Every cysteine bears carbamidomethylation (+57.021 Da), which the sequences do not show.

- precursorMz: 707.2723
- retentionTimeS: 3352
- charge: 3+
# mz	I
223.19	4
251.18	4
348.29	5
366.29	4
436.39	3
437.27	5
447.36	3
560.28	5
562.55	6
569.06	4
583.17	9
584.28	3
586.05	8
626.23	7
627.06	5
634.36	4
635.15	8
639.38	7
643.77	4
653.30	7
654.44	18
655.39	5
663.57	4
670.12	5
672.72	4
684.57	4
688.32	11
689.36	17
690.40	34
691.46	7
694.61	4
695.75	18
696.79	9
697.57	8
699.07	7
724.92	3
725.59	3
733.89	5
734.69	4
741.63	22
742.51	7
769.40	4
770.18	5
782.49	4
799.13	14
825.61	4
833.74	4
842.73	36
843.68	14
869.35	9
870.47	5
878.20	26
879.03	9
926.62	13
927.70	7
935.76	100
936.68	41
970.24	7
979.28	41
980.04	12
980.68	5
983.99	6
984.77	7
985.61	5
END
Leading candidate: unidentified
Neutral mass: 2118.795 Da

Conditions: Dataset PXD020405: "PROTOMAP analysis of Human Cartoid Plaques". Species of origin: Homo sapiens. The sample: material: carotid atherosclerotic plaque tissue; clinical group: carotid atherosclerosis; method: SDS-PAGE in-gel tryptic digest, label-free LC-MS/MS; fraction: gel band 3. The digestion used trypsin. The method of fragmentation was CID. Fragment m/z values are accurate only to about 0.5.